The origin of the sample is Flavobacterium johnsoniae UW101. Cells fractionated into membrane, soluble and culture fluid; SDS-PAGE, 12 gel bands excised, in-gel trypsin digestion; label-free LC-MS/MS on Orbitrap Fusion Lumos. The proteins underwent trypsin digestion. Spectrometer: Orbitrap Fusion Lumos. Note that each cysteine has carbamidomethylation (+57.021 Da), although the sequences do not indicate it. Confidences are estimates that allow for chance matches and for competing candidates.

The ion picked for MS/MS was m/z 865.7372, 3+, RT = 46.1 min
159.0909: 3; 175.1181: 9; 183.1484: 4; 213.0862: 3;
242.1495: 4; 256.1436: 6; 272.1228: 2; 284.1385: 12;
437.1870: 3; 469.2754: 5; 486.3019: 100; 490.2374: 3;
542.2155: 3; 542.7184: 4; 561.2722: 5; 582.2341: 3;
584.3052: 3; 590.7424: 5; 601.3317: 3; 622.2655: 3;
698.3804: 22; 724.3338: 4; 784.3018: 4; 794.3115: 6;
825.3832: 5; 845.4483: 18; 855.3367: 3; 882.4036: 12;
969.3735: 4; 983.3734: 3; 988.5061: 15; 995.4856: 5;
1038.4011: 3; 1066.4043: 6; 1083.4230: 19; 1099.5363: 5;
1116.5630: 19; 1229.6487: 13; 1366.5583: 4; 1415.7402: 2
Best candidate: TGMGDGQHANNPWLQE(me)FPDPITR, probability 0.90
PTMs: methylation on E16; Theoretical neutral mass: 2594.1972 Da; Matched intensity: 84%; Cleavages seen: 13 of 22; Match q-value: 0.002; Protein match: 4Fe-4S ferredoxin, iron-sulfur binding domain protein (Fjoh_1635, A5FJF2); Protein positions: 562-584; Neutral mass: 2594.190 Da; Residues whose order the peaks leave open: T1-H8, P20-T22
Ion assignments: 175.1181: y1, 486.3019: y4, 601.3317: y5, 698.3804: y6, 845.4483: y7, 988.5061: y8, 1116.5630: y9, 1229.6487: y10, 784.3018: b8, 855.3367: b9, 969.3735: b10, 1083.4230: b11, 542.2155: b11++, 590.7424: b12++, 1366.5583: b13, 469.2754: y4-NH3, 584.3052: y5-NH3, 1099.5363: y9-NH3, 1066.4043: b11-NH3, 582.2341: b12-NH3++, 213.0862: internal PD, 242.1495: internal LQ, 256.1436: internal PW-CO, 272.1228: internal QE(me), 284.1385: internal PW, 437.1870: internal HANN, 159.0909: imm. W